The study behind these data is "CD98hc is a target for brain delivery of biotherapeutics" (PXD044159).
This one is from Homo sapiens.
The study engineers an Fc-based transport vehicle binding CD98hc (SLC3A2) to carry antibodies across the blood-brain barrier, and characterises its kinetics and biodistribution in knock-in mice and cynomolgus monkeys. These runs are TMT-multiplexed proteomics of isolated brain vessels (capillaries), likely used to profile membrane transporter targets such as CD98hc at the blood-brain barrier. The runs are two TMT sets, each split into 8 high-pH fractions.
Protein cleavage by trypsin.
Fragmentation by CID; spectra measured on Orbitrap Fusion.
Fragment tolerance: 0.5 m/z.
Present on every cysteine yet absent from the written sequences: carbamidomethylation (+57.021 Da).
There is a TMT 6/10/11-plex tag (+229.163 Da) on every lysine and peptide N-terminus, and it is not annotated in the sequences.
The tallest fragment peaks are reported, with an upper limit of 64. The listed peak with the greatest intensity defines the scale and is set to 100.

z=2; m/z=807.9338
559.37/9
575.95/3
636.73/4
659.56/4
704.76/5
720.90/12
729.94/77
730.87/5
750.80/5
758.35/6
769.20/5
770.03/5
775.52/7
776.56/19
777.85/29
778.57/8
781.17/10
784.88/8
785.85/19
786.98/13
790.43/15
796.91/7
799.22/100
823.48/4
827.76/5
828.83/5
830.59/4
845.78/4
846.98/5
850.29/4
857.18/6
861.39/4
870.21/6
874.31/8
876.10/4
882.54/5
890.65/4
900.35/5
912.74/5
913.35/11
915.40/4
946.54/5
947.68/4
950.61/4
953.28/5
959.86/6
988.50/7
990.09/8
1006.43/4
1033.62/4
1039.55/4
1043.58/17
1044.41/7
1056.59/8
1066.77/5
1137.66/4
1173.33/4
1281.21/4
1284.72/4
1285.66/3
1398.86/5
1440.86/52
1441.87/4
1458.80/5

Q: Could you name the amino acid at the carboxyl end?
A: Arginine, symbol R.

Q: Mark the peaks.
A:
b3	559.37
a4	659.56
b10^2	720.90
y6	781.17
precursor-H2O^2	799.22
b7-H2O	988.50
b7	1006.43
y8-NH3	1039.55
y8	1056.59
b8	1137.66
b9	1284.72
b9+i	1285.66
b10	1440.86
b10+i	1441.87

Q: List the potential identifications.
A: ISEQFTAMFRR [98%]

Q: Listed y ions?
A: y6 and y8.